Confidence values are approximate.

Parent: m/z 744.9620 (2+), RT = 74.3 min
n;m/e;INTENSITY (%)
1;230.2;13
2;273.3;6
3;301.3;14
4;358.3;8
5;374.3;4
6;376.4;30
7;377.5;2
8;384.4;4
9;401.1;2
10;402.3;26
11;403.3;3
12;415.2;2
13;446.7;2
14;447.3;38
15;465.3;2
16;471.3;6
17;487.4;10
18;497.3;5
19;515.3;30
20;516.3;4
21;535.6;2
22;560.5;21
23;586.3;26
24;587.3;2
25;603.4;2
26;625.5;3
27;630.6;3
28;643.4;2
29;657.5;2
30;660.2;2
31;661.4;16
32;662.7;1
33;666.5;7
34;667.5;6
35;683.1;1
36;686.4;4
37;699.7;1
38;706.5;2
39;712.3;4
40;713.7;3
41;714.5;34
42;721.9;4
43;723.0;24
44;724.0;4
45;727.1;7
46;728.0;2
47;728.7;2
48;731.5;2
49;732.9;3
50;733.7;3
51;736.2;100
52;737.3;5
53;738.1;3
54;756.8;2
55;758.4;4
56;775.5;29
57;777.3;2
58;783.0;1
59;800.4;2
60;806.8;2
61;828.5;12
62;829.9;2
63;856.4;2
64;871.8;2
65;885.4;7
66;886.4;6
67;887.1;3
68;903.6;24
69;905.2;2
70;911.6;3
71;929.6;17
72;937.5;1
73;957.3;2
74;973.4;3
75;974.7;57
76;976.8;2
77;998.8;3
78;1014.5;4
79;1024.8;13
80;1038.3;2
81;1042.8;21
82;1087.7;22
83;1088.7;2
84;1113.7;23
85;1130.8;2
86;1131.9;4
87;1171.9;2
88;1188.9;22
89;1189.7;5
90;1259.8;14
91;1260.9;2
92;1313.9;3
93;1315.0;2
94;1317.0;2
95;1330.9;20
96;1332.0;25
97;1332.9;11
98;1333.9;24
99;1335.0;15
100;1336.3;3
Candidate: [TMT6plex]-ATIAQNTIAK[TMT6plex] (near certain)
Modifications: a TMT 6/10/11-plex tag on the N-terminus and a TMT 6/10/11-plex tag on K10; Molecular formula: C60[13C]8H119N15[15N]2O19; Matched intensity: 65%; Bonds covered: 9 of 9; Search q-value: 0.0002; Protein match: Penicillin amidase (PAPYR_11110, A0ABQ8U8P4); Position in protein: 320-329; Observed mass: 1487.909 Da; Order taken from the database: none
What each peak is: 736.2: precursor-H2O++; 974.7: y7; 447.3: y2; 714.5: b5; 376.4: y1; 515.3: b3; 775.5: y5; 402.3: b2; 586.3: b4; 903.6: y6; 1113.7: b9; 1188.9: y9; 1087.7: y8; 1042.8: b8; 560.5: y3; 929.6: b7; 661.4: y4; 301.3: b1; 828.5: b6; 487.4: a3; 358.3: y1-H2O; 273.3: a1; 1189.7: y9 M+1; 516.3: b3 M+1; 374.3: a2; 384.4: b2-H2O; 403.3: b2 M+1; 911.6: b7-H2O; 587.3: b4 M+1; 377.5: y1 M+1; 1088.7: y8 M+1

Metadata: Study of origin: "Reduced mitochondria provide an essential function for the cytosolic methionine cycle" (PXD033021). The specimen is from Paratrimastix pyriformis. Experimental condition: material: cells; tmt channels: differential centrifugation subcellular fractions (LOPIT). The proteins were cleaved with trypsin. Acquisition details: instrument Orbitrap Fusion, fragmentation CID. MS2 resolution: low (0.5 m/z tolerance).